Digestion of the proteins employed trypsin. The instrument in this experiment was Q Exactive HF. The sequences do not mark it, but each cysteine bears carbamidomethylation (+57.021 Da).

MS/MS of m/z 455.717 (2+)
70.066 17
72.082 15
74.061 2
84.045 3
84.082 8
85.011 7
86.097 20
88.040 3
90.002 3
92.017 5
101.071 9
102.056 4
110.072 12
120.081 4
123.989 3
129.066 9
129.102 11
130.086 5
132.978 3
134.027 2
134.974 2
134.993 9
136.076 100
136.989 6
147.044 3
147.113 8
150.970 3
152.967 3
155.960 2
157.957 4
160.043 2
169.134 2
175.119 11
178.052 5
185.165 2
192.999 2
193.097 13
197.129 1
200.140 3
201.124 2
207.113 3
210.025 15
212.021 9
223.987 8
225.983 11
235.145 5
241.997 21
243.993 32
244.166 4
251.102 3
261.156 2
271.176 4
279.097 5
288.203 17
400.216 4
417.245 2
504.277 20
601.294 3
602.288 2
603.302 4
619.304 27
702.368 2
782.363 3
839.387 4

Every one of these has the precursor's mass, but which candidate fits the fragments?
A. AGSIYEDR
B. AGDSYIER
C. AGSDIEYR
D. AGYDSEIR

D fits best. The number of matched b and y ions is 4 for A, 5 for B, 4 for C and 8 for D.

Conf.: 99%
Fragment annotation: {"y1 +R": 175.119, "y2 +I": 288.203, "y3 +E": 417.245, "y4 +S": 504.277, "y5 +D": 619.304, "y6 +Y": 782.363, "y7 +G": 839.387, "b2 +AG": 129.066, "y2-NH3": 271.176, "y3-NH3": 400.216, "y5-H2O": 601.294, "a2": 101.071, "YD-CO internal": 251.102, "YD internal": 279.097, "Imm-E-H2O": 84.045, "Imm-L/I": 86.097, "Imm-D": 88.040, "Imm-E": 102.056, "Imm-Y": 136.076}